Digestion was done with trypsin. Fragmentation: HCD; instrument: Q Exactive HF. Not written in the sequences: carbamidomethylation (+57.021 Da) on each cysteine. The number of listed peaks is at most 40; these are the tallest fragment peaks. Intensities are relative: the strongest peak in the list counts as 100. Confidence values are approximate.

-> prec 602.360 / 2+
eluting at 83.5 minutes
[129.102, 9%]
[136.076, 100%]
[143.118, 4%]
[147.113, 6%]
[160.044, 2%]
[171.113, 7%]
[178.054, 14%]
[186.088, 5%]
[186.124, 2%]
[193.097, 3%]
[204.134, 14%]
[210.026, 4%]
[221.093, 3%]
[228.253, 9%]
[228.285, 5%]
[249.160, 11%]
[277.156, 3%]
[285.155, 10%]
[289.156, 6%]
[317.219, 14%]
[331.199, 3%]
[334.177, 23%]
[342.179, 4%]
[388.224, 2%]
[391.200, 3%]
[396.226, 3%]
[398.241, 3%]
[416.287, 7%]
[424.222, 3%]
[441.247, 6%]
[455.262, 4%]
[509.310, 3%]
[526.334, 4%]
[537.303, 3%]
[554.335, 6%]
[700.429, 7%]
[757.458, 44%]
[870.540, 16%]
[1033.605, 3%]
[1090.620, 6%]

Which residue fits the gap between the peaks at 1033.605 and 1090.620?
The observed gap, 57.015, agrees with the residue mass of glycine (G), 57.021.

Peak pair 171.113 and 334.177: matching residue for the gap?
The distance between the peaks is 163.064, which fits the residue mass of tyrosine (Y), 163.063.

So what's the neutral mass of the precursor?
That works out to 1202.705 Da: (m/z − 1.00728) × 2.

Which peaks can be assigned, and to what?
129.102 y1-H2O; 136.076 imm(Y); 143.118 a2; 147.113 y1; 171.113 b2; 186.088 internal GQ; 186.124 y2-H2O; 193.097 internal GY-CO; 204.134 y2; 221.093 internal GY; 249.160 internal YL-CO; 277.156 internal YL; 285.155 internal VGQ; 317.219 y3; 334.177 b3; 342.179 internal GVGQ; 391.200 internal GYLG; 398.241 internal GQVI; 416.287 y4; 537.303 y11-NH3^2; 757.458 y8; 870.540 y9; 1033.605 y10; 1090.620 y11

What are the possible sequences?
LGYLGVGQVIGK 99%

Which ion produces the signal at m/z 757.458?
The peak at m/z 757.458 is assigned to y8, which represents the last 8 residues (GVGQVIGK), charge 1+.

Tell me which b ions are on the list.
b2 and b3.

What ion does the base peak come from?
Assignment for m/z 136.076: imm(Y), i.e. the immonium ion of tyrosine.

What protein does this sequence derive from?
Apolipophorins (LOC112453878, A0A6J1PMU0, Temnothorax curvispinosus), residues 416 to 427; number of other genes with the same peptide: 1.